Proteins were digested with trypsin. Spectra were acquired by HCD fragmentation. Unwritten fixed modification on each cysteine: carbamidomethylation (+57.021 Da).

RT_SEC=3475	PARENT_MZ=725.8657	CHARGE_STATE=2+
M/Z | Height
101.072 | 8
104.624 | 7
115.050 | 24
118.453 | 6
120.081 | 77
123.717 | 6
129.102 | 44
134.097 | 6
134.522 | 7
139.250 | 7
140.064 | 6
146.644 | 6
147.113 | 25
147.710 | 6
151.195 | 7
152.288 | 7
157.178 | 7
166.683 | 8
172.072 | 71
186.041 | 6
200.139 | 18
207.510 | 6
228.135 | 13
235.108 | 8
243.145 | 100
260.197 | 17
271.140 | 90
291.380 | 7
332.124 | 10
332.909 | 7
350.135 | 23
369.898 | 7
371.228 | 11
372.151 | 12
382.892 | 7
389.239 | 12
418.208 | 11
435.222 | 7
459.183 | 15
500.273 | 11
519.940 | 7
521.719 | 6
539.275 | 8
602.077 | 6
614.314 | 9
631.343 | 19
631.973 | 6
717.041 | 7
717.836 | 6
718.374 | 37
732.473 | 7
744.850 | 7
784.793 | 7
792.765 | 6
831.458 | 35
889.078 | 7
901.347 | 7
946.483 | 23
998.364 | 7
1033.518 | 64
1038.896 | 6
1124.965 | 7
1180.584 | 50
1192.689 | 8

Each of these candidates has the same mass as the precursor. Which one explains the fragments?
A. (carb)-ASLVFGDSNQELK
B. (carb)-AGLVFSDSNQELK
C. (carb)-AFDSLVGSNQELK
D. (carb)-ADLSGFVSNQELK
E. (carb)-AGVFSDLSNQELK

E fits best. Matched b and y fragment ions: 6 for A, 7 for B, 6 for C, 6 for D and 13 for E.

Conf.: 0.99
What each peak is: 101.07: imm. Q | 115.05: b1 | 120.08: imm. F | 129.10: y1-H2O | 147.11: y1 | 172.07: b2 | 235.11: internal FS | 243.15: a3 | 260.20: y2 | 271.14: b3 | 332.12: internal FSD-H2O | 350.14: internal FSD | 371.23: y3-H2O | 372.15: internal NQE | 389.24: y3 | 418.21: b4 | 459.18: internal SNQE | 500.27: y4-NH3 | 614.31: y5-NH3 | 631.34: y5 | 718.37: y6 | 831.46: y7 | 946.48: y8 | 1033.52: y9 | 1180.58: y10